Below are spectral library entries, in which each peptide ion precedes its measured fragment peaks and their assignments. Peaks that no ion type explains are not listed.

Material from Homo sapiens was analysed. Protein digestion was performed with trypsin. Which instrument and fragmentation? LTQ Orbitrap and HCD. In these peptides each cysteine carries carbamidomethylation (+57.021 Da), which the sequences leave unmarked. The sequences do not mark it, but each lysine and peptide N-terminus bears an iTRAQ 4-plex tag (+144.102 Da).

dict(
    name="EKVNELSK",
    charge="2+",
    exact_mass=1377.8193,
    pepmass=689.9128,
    peak_list={145.107: (29, "tag ion"), 246.155: (5, "a1"), 274.150: (5, "b1"), 274.186: (3, "y1-17"), 291.213: (73, "y1"), 360.235: (7, "y2-18"), 378.245: (100, "y2"), 380.231: (10, "b4^2"), 444.753: (14, "b5^2"), 473.319: (5, "y3-18"), 486.316: (2, "int KVN"), 491.329: (64, "y3"), 501.295: (5, "b6^2"), 518.355: (10, "a2"), 546.346: (40, "b2"), 553.343: (35, "y7^2"), 602.362: (6, "y4-18"), 615.353: (9, "int KVNE"), 617.420: (11, "a3"), 620.371: (11, "y4"), 645.415: (30, "b3"), 680.910: (56, "precursor-18^2"), 717.388: (5, "y5-17"), 734.414: (33, "y5"), 759.457: (12, "b4"), 833.483: (10, "y6"), 860.504: (4, "a5"), 888.501: (9, "b5"), 1001.589: (4, "b6")}
)
Match probability: 0.99